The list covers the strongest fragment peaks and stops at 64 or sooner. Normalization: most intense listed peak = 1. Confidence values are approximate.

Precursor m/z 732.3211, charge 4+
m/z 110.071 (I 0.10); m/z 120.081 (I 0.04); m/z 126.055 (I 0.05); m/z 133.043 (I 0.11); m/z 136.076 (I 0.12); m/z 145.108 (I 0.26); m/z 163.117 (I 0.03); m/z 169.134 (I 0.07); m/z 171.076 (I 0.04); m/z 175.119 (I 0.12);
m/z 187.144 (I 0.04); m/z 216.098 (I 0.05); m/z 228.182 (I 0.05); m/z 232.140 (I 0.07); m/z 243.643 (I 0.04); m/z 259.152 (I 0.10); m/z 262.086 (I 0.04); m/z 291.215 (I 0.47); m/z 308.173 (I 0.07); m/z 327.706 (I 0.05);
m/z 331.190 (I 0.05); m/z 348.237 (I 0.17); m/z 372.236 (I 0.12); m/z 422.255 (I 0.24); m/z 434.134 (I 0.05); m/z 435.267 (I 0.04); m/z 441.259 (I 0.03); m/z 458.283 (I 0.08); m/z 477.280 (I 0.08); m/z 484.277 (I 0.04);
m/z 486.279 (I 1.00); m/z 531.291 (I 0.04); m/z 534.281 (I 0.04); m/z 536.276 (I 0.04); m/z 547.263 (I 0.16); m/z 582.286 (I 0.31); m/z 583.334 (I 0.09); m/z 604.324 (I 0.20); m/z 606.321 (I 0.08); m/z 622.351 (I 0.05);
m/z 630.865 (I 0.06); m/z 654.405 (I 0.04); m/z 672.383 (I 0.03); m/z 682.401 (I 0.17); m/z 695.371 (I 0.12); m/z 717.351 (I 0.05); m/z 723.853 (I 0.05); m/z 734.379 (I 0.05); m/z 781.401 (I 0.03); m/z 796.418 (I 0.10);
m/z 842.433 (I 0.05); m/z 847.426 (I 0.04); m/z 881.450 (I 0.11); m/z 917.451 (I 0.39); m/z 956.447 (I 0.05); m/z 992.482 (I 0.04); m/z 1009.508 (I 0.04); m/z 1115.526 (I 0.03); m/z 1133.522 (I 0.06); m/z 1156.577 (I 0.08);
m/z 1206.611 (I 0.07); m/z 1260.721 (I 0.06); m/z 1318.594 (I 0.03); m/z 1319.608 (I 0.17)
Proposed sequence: [iTRAQ4plex]-NLNPVC[Carbamidomethyl]GTDM[Oxidation]NTYSNEC[Carbamidomethyl]TLC[Carbamidomethyl]MK[iTRAQ4plex]
Estimated probability: 99%
Next best: none found
Mods: an iTRAQ 4-plex tag on the N-terminus, carbamidomethylation on C6, oxidation on M10, carbamidomethylation on C17, carbamidomethylation on C20 and an iTRAQ 4-plex tag on K22 | Elemental formula: C112[13C]6H192N32[15N]2O42S5 | Calculated mass: 2925.2679 Da | Precursor mass error: -4.3 ppm | Intensity explained: 55% | Backbone bonds with an ion: 13 of 21 | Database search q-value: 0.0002 | Protein's organism: Mus musculus | Measured neutral mass: 2925.255 Da
Assignments: b(3) at 486.279 | y(1) at 291.215 | y(3) at 582.286 | whole tag at 145.108 | y(2) at 422.255 | b(5) at 682.401 | y(4) at 695.371 | imm Y at 136.076 | b(2) at 372.236 | imm C(cam) at 133.043 | b(7)-H2O at 881.450 | b(1) at 259.152 | y(5) at 796.418 | b(4) at 583.334 | a(3) at 458.283 | y(6) at 956.447 | NT internal at 216.098 | b(6) at 842.433 | C[Carbamidomethyl]GTD internal at 434.134 | a(5) at 654.405 | M[Oxidation]N internal at 262.086 | b(9) at 1115.526

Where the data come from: The biological source of the sample is Mus musculus. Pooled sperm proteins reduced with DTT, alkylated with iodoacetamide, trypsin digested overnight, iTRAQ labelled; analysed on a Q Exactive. Conditions of this sample: material: sperm; itraq mix: Cmtm4 knockout and wild type. Proteolysis: trypsin. Instrument used: Q Exactive.